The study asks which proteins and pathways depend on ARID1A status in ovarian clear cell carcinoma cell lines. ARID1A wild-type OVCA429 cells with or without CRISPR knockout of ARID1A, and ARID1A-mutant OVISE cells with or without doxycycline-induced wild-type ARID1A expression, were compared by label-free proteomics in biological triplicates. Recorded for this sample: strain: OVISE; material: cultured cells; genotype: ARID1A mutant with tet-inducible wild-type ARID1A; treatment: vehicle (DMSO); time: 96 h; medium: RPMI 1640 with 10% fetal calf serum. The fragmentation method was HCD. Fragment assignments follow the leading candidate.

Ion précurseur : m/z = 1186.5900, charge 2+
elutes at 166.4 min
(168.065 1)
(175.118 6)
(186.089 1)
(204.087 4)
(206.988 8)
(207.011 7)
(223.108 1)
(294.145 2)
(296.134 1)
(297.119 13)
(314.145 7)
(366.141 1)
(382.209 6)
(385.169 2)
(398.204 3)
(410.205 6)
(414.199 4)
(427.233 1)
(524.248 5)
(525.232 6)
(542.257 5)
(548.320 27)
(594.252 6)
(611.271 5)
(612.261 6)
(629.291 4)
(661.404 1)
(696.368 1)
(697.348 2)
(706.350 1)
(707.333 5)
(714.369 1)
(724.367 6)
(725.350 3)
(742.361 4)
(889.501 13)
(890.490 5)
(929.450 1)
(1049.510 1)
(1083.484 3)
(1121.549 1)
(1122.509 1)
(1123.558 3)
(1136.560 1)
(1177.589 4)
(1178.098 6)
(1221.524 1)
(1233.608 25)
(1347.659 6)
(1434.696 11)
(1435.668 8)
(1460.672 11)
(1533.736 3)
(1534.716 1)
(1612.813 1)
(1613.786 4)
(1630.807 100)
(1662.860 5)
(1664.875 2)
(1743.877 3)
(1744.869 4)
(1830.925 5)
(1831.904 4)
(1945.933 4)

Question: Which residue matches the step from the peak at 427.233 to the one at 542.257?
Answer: For a gap of 115.024, the match is aspartate (D), with residue mass 115.027.

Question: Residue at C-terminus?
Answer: R (arginine).

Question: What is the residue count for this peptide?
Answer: Peptide length = 21 residues.

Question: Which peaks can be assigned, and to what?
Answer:
175.118  y1
548.320  y4
661.404  y5
889.501  y7
1049.510  y8
1136.560  y9
1233.608  y10
1347.659  y11
1434.696  y12
1533.736  y13
1630.807  y14
1743.877  y15
1830.925  y16
1945.933  y17
186.089  b2
314.145  b3
427.233  b4
542.257  b5
629.291  b6
742.361  b7
1612.813  y14-H2O
1613.786  y14-NH3
296.134  b3-H2O
297.119  b3-NH3
410.205  b4-NH3
524.248  b5-H2O
525.232  b5-NH3
611.271  b6-H2O
612.261  b6-NH3
724.367  b7-H2O
725.350  b7-NH3
1121.549  b11-H2O
1177.589  precursor-H2O²⁺
1178.098  precursor-NH3²⁺
398.204  internal PVSN
414.199  internal GQLD
1744.869  y15 isotope

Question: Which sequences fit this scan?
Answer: QGQLDSIPVSNPSC[Carbamidomethyl]PMIPLYR (99%)